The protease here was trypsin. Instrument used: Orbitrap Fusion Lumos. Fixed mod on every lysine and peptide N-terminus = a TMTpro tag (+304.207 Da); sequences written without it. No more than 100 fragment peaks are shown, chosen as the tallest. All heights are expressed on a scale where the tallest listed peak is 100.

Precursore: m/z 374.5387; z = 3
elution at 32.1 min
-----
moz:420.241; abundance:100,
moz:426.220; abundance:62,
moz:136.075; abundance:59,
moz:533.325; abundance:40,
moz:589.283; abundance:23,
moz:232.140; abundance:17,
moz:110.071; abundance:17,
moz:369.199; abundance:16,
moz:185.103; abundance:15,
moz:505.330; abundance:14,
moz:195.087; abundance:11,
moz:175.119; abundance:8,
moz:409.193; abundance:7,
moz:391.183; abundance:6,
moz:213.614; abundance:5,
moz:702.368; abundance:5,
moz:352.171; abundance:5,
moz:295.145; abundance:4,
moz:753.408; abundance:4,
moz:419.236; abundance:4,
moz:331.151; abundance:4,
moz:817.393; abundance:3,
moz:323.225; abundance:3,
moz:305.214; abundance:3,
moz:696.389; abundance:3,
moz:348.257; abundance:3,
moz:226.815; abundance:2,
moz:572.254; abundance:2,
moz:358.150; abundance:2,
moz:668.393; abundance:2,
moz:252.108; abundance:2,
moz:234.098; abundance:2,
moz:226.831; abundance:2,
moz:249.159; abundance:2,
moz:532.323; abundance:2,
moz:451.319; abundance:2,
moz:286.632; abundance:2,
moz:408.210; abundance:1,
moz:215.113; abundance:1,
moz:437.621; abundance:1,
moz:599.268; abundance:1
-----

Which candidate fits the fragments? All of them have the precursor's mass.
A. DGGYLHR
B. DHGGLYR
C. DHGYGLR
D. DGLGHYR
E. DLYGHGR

Answer: E
Looking at matched b and y ions, we get 3 for A, 3 for B, 3 for C, 3 for D and 13 for E.

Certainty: 0.99
Fragment matches:
110.071: imm. H
136.075: imm. Y
175.119: y(1)+
185.103: y(3)++
195.087: internal GH
213.614: y(4)++
215.113: y(2)-NH3+
232.140: y(2)+
252.108: internal GHG
286.632: y(5)-NH3++
295.145: y(5)++
305.214: intact tag
352.171: y(3)-NH3+
358.150: internal YGH
369.199: y(3)+
408.210: y(4)-H2O+
409.193: y(4)-NH3+
420.241: b(1)+
426.220: y(4)+
505.330: a(2)+
533.325: b(2)+
572.254: y(5)-NH3+
589.283: y(5)+
668.393: a(3)+
696.389: b(3)+
702.368: y(6)+
753.408: b(4)+